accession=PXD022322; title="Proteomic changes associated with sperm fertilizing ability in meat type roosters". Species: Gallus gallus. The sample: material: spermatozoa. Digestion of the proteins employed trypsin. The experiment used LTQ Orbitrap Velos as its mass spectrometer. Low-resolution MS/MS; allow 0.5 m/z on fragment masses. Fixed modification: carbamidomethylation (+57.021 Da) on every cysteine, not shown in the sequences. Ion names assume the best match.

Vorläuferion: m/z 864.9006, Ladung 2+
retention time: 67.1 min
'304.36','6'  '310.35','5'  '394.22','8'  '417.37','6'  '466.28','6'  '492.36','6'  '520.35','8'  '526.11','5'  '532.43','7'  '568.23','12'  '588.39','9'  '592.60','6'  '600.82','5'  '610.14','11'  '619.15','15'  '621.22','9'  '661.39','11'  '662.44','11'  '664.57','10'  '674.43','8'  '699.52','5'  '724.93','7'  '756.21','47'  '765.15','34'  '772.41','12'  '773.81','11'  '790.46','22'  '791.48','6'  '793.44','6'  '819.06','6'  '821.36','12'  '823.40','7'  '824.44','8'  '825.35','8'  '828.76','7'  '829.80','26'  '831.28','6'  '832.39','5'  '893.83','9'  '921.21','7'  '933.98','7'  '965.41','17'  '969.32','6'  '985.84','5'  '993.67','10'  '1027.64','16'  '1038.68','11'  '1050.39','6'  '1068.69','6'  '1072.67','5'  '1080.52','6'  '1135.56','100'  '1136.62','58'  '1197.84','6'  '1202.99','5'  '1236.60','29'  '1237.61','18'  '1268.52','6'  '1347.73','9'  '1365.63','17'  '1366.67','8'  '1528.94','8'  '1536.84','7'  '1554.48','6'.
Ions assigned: [(304.36, "y2 +ER"), (417.37, "y3 +L"), (532.43, "y4 +D"), (661.39, "y5 +E"), (790.46, "y6 +E"), (1038.68, "y8 +TF"), (1135.56, "y9 +P"), (568.23, "y9^2+"), (1236.60, "y10 +T"), (619.15, "y10^2+"), (1365.63, "y11 +E"), (765.15, "y12^2+ +Y"), (821.36, "y13^2+ +L"), (772.41, "y6-H2O"), (1347.73, "y11-H2O"), (756.21, "y12-H2O^2+"), (1536.84, "b13-H2O"), (674.43, "y11-H2O^2+ or b6-NH3"), (791.48, "y6 iso1"), (1136.62, "y9 iso1"), (1237.61, "y10 iso1"), (1366.67, "y11 iso1")]
Plausible peptides:
1. SLYETPTFEEDLER, probability 0.99
Modifications: none | Theoretical neutral mass: 1727.7890 Da | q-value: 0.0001 | Source protein: Angiotensin-converting enzyme (ACE, Q10751) | Location: 813-826 | Taxon: Gallus gallus